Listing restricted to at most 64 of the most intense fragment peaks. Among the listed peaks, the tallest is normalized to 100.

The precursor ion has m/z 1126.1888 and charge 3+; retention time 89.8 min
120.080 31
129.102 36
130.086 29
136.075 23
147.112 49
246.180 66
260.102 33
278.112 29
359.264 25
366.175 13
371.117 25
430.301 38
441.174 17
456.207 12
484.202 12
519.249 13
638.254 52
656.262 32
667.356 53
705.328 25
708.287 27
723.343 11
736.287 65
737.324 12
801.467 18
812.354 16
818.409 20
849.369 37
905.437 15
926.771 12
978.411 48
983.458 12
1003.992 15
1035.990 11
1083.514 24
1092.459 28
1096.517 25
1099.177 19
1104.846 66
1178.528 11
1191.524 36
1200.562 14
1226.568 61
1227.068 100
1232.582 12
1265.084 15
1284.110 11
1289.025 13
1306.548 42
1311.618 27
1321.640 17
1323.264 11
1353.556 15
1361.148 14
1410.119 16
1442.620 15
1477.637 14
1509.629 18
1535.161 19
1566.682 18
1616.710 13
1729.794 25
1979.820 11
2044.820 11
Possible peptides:
- (-17.03)-QGSDIDHLENVDM(+15.99)GAM(+15.99)ISDNRFDELEALVK (90%)
Chemical formula: C141H222N38O54S2
Theoretical neutral mass: 3375.5235 Da
Mass error: +6.2 ppm
Matched intensity: 49%
Bond coverage: 14 of 29
Organism: Saccharomyces cerevisiae
What each peak is:
120.080 31 imm. F
129.102 36 y1-H2O
130.086 29 y1-NH3
136.075 23 ?
147.112 49 y1
246.180 66 y2
260.102 33 ?
278.112 29 ?
359.264 25 y3
366.175 13 internal IDH
371.117 25 b4
430.301 38 y4
441.174 17 ?
456.207 12 a5
484.202 12 b5
519.249 13 ?
638.254 52 ?
656.262 32 ?
667.356 53 y11++
705.328 25 ?
708.287 27 a7
723.343 11 ?
736.287 65 b7
737.324 12 ?
801.467 18 y7
812.354 16 ?
818.409 20 ?
849.369 37 b8
905.437 15 ?
926.771 12 ?
978.411 48 b9
983.458 12 ?
1003.992 15 y18-CH4SO++
1035.990 11 y18++
1083.514 24 ?
1092.459 28 b10
1096.517 25 ?
1099.177 19 ?
1104.846 66 p-CH4SO+++
1178.528 11 ?
1191.524 36 b11
1200.562 14 ?
1226.568 61 ?
1227.068 100 ?
1232.582 12 ?
1265.084 15 ?
1284.110 11 ?
1289.025 13 ?
1306.548 42 b12
1311.618 27 ?
1321.640 17 ?
1323.264 11 ?
1353.556 15 ?
1361.148 14 ?
1410.119 16 ?
1442.620 15 ?
1477.637 14 ?
1509.629 18 b27++
1535.161 19 ?
1566.682 18 ?
1616.710 13 ?
1729.794 25 ?
1979.820 11 b19-CH4SO
2044.820 11 ?

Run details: Origin (species): Saccharomyces cerevisiae. Sample details: strain: BY4742 derivative; material: purified oligosaccharyltransferase complex; genotype: OST3 complex only (ost6 deletion, OST3 overexpression, OST4-1D4 tag); extract: tryptic peptides, EndoH deglycosylated. Cleaved with trypsin. Acquired on Q Exactive with HCD.